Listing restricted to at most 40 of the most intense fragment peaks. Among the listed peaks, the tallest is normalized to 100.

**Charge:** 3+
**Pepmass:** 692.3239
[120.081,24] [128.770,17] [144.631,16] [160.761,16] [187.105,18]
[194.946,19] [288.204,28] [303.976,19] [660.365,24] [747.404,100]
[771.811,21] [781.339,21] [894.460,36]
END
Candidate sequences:
- AEC(cam)YIAMNDLFSAVSDIR, toss-up, 60%
Assignments:
- 288.20: y2
- 660.37: y6
- 747.40: y7
- 894.46: y8
- 120.08: imm. F

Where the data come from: Species in the dataset: Spodoptera frugiperda and Trichoplusia ni. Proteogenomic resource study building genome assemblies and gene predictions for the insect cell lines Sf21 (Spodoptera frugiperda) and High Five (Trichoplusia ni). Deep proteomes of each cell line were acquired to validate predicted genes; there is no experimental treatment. Experimental condition: strain: High Five; material: cells; extract: tryptic peptides, high pH reversed-phase prefractionated; method: MaxQuant Andromeda peak list, HCD FTMS. Digested with trypsin. Fragments with a clear isotope pattern were recalculated as singly charged ions.